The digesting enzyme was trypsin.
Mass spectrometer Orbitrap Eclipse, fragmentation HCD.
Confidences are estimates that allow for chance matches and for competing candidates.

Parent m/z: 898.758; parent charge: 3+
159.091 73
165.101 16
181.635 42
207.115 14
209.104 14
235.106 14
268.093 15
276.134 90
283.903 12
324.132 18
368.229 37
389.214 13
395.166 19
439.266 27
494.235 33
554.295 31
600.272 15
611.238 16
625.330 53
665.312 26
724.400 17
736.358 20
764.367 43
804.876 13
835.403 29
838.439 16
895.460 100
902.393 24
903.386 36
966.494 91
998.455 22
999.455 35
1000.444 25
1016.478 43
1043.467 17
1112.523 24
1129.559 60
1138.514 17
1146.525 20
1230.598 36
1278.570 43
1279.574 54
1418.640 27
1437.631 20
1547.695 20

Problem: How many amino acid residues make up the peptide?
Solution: 24 residues long.

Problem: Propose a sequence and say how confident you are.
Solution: FQIGDNNNLFDWTYAGNVADAHVL
Probability: 99%

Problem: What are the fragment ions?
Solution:
895.460 y9
966.494 y10
276.134 b2
159.091 imm(W)
1129.559 y11
1279.574 b11 13C
625.330 y6
1278.570 b11
1016.478 b9
368.229 y3
903.386 b8
1230.598 y12
999.455 b9-NH3
554.295 y5
439.266 y4
1112.523 y11-NH3
998.455 b9-H2O
1146.525 b10-NH3
1547.695 b13-H2O
395.166 int ADAH
324.132 int DAH
724.400 y7
838.439 y8
235.106 int YA
209.104 int AH
389.214 b3